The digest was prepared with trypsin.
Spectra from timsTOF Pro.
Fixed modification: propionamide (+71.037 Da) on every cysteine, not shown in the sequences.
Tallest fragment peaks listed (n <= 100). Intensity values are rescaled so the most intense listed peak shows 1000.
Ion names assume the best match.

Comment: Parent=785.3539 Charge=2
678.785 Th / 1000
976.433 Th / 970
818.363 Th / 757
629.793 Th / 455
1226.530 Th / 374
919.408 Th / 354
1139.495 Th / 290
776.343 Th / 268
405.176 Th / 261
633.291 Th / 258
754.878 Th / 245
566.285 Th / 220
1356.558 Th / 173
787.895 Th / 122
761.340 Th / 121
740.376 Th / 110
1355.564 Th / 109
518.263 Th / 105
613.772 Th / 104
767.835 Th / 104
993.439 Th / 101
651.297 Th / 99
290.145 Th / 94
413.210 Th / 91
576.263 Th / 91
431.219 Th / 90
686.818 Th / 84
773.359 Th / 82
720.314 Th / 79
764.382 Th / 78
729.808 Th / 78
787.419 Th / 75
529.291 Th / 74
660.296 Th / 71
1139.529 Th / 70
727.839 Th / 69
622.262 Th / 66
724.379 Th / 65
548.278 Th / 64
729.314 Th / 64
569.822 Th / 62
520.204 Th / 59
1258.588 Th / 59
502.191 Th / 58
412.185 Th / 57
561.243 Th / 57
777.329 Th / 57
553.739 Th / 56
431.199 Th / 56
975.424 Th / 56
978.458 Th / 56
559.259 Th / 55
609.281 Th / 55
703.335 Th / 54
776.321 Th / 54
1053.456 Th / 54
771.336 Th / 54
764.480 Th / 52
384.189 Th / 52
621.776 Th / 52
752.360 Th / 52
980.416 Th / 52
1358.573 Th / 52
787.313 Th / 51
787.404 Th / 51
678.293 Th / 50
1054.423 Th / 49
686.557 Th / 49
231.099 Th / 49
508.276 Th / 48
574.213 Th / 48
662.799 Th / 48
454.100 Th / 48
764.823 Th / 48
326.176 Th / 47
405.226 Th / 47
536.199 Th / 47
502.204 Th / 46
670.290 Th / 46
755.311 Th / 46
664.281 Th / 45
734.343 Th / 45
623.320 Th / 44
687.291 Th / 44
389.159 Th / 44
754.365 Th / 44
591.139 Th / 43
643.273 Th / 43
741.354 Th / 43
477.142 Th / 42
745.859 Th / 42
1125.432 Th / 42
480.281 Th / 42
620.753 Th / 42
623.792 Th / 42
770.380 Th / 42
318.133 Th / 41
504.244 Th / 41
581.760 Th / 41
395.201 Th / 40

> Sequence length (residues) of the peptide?
14 residues.

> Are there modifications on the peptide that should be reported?
No, none to report.

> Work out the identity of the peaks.
y2: 290.15
y3: 405.18
y4: 518.26
y5: 633.29
y6: 761.34
y7: 818.36
y8: 919.41
y9: 976.43
y10: 1139.50
y11: 1226.53
y11++: 613.77
y12: 1355.56
y12++: 678.29
b4: 431.22
b6: 651.30
b7: 752.36
y10-H2O++: 561.24
y13-NH3++: 720.31
b3-H2O: 326.18
b4-H2O: 413.21
b5-H2O: 576.26
b7-H2O: 734.34
precursor-H2O++: 776.34
TE internal: 231.10
y12 M+1: 1356.56

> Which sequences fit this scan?
LTESYGTGQDIDDR (0.99)

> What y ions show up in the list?
y2, y3, y4, y5, y6, y7, y8, y9, y10, y11 and y12.

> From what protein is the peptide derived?
Unconventional myosin-VI (MYO6, Q9UM54), residues 168 to 181.

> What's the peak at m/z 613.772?
The ion y11++ accounts for m/z 613.772: the last 11 residues (SYGTGQDIDDR), charge 2+.